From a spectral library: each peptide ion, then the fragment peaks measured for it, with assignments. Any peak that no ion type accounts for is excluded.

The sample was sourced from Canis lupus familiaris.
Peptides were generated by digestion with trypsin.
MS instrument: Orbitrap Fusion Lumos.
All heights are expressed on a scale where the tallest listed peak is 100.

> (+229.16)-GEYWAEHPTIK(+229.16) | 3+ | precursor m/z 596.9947
102.055 3.4% (imm(E)); 110.071 54.6% (imm(H))
136.075 6.5% (imm(Y)); 159.091 8.4% (imm(W))
171.113 13.7% (PT-CO internal); 199.107 9.0% (PT internal)
230.170 55.0% (intact tag); 235.119 9.0% (HP internal)
267.108 6.0% (EH internal); 338.147 7.7% (AEH internal)
344.234 12.3% (y4++); 376.276 72.7% (y1)
403.760 5.4% (y5-H2O++); 416.235 12.4% (b2)
489.361 40.9% (y2); 551.303 5.5% (a3)
551.763 14.9% (b7++); 579.299 43.9% (b3)
590.408 37.3% (y3); 669.451 8.4% (y4-H2O)
687.463 100.0% (y4); 707.352 8.4% (b10++)
737.383 19.8% (a4); 765.378 43.5% (b4)
808.425 9.4% (a5); 836.416 58.2% (b5)
937.463 23.4% (a6); 965.460 86.6% (b6)
1102.514 7.4% (b7)
Assignment confidence: confident

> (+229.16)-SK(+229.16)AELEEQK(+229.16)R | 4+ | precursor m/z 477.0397
102.055 6.5% (imm(E)); 157.108 5.0% (y1-H2O)
175.119 39.4% (y1); 230.170 100.0% (intact tag)
317.203 6.9% (b1); 330.722 23.7% (y3++)
337.734 5.7% (b2++); 373.252 19.5% (b3++)
515.350 17.6% (y2-NH3); 530.320 9.9% (y9+++)
580.826 6.9% (y7++); 643.409 7.8% (y3-NH3)
687.388 11.7% (b8++); 789.478 28.8% (y4)
874.540 79.0% (b4); 987.625 41.5% (b5)
1031.604 21.3% (y6); 1088.669 14.5% (a6)
1116.667 39.5% (b6); 1231.686 10.6% (y8)
1245.712 15.0% (b7)
Assignment confidence: confident

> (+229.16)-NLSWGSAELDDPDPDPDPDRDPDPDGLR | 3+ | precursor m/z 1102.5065
158.092 4.3% (y1-NH3); 175.119 19.2% (y1)
185.092 5.9% (DP-CO internal); 213.087 8.4% (DP internal)
230.170 15.6% (intact tag); 316.219 4.8% (a1)
328.195 3.2% (y3-NH3); 344.213 19.3% (b1)
345.224 60.8% (y3); 369.188 4.2% (PDR internal)
425.168 4.7% (DPDP internal); 429.302 7.6% (a2)
457.298 14.4% (b2); 484.216 20.9% (DPDR internal)
540.274 4.3% (y5-NH3); 544.331 15.6% (b3)
557.305 100.0% (y5); 696.295 60.2% (PDPDRD internal)
730.410 6.0% (b4); 769.385 18.1% (y7)
787.430 6.0% (b5); 874.465 8.3% (b6)
1040.516 5.8% (y9); 1074.545 13.9% (b8)
1252.593 29.0% (y11); 1417.677 8.1% (b11)
1464.675 19.2% (y13)
Assignment confidence: confident

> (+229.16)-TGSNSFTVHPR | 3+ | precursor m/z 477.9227
110.071 69.3% (imm(H)); 120.080 82.4% (imm(F))
175.119 62.9% (y1); 205.119 13.1% (y3++)
230.170 61.8% (intact tag); 235.119 10.3% (HP internal)
237.135 13.9% (VH internal); 255.145 26.8% (y2-NH3)
272.171 100.0% (y2); 305.174 11.7% (y5++)
331.219 12.1% (b1); 338.181 13.7% (TVH internal)
388.239 25.1% (b2); 409.230 40.6% (y3)
457.261 21.6% (b3-H2O); 475.271 45.3% (b3)
508.297 50.1% (y4); 561.319 31.3% (a4)
589.315 88.8% (b4); 609.347 90.7% (y5)
648.348 24.8% (a5); 658.339 24.0% (b5-H2O)
676.346 59.1% (b5); 756.418 22.6% (y6)
795.420 15.3% (a6); 823.419 13.0% (b6)
924.462 13.5% (b7)
Assignment confidence: confident